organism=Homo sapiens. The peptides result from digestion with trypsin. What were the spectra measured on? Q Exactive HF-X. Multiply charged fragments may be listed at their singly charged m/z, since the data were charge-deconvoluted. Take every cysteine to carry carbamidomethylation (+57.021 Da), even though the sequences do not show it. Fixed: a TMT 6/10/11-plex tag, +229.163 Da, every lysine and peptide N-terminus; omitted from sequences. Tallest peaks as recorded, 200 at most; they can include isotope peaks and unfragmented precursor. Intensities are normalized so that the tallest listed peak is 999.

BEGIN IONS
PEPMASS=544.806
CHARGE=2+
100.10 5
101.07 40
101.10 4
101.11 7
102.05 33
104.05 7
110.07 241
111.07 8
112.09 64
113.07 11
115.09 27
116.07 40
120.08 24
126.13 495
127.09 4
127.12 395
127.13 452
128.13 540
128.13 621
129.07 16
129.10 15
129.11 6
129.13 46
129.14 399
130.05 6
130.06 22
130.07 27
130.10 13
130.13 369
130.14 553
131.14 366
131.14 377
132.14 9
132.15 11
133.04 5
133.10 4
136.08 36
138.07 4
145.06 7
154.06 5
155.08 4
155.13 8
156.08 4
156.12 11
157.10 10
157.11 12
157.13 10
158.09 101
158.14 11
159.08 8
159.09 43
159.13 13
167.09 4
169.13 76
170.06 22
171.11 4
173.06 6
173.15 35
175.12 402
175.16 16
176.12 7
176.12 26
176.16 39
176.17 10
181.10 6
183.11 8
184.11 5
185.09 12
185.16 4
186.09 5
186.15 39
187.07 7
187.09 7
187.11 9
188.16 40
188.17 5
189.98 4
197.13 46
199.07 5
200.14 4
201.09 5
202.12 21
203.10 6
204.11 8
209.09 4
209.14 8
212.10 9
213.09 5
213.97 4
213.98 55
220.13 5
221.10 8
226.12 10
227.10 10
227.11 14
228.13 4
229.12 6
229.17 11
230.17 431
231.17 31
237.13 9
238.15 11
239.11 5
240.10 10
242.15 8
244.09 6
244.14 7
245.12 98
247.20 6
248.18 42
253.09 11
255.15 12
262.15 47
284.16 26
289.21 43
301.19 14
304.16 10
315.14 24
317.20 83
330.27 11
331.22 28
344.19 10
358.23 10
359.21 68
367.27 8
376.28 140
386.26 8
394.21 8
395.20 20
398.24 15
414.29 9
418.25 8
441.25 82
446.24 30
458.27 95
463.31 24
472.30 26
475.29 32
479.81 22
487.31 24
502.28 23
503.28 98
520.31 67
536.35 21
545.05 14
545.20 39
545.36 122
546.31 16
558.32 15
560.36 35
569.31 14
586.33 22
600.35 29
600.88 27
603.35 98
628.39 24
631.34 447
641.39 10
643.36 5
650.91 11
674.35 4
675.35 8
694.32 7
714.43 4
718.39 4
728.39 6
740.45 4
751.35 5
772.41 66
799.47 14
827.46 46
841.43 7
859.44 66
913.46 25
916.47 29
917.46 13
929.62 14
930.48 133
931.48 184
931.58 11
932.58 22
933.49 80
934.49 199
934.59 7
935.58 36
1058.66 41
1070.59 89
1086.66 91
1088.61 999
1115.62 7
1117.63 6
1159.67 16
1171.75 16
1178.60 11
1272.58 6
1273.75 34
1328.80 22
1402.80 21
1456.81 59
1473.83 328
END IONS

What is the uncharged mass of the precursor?
Taking the proton mass 1.00728 off the m/z and then multiplying by 2 gives 1087.597 Da.

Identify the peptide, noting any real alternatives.
SWQPVSR
Certainty: probable

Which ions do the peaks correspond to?
ion	m/z
y1	175.12
y2	262.15
y4	458.27
y5	586.33
y6	772.41
b1	317.20
b2	503.28
b3	631.34
b4	728.39
b5	827.46
y1-H2O	157.11
y1-NH3	158.09
y2-H2O	244.14
y2-NH3	245.12
y3-NH3	344.19
y4-NH3	441.25
y5-NH3	569.31
a1	289.21
a2	475.29
a3	603.35
a5	799.47
precursor	1088.61
internal PVS	284.16
imm(Q)	101.07
imm(R-NH3)	112.09
imm(R)	129.11
imm(W)	159.09
cleaved tag	230.17
tag reporter	126.13
tag reporter	127.12
tag reporter	127.13
tag reporter	128.13
tag reporter	128.13
tag reporter	129.13
tag reporter	129.14
tag reporter	130.13
tag reporter	130.14
tag reporter	131.14
tag reporter	131.14
tag reporter isotope	132.14
tag reporter isotope	132.15
y1 isotope	176.12
cleaved tag isotope	231.17

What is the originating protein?
RelA-associated inhibitor (PPP1R13L, Q8WUF5), residues 345 to 351.

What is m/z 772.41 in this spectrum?
The signal at m/z 772.41 is annotated y6: the last 6 residues (WQPVSR), charge 1+.

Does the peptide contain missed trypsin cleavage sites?
No missed sites.